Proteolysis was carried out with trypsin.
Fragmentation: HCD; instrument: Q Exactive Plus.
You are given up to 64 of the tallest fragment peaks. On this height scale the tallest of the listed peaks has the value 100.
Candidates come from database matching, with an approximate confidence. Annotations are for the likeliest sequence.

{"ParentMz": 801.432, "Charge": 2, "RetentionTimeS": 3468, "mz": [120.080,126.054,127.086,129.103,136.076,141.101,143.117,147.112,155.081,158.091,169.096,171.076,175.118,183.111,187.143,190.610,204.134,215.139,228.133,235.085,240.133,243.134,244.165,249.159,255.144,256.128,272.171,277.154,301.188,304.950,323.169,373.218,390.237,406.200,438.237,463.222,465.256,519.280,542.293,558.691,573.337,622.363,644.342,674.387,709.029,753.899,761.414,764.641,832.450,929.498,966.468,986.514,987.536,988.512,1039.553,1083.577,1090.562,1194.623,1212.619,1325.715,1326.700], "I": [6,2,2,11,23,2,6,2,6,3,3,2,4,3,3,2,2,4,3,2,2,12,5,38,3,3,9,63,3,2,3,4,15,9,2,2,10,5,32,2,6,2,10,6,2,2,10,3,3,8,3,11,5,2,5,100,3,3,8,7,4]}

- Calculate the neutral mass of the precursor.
  The neutral mass is 1600.849 Da, from (m/z − 1.00728) × 2.

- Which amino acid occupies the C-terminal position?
  Arginine (R)

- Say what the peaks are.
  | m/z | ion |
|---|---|
| 127.086 | internal PG-CO |
| 136.076 | immonium Y |
| 141.101 | internal PA-CO |
| 155.081 | internal PG |
| 158.091 | y1-NH3 |
| 169.096 | internal PA |
| 175.118 | y1 |
| 187.143 | internal LT-CO |
| 215.139 | internal LT |
| 243.134 | internal LE |
| 249.159 | a2 |
| 255.144 | y2-NH3 |
| 256.128 | internal PAS |
| 272.171 | y2 |
| 277.154 | b2 |
| 323.169 | internal PGPA |
| 373.218 | y3 |
| 390.237 | b3 |
| 406.200 | internal YLE |
| 465.256 | y9^2 |
| 519.280 | b4 |
| 542.293 | y11^2 |
| 573.337 | y5 |
| 674.387 | y6 |
| 761.414 | y7 |
| 832.450 | y8 |
| 929.498 | y9 |
| 986.514 | y10 |
| 1083.577 | y11 |
| 1194.623 | y12-H2O |
| 1212.619 | y12 |
| 1325.715 | y13 |

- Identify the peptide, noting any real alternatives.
  IYLEPGPASTSLTPR (prob. 0.99)

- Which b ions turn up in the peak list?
  b2, b3 and b4.

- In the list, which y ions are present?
  y1, y2, y3, y5, y6, y7, y8, y9, y10, y11, y12 and y13.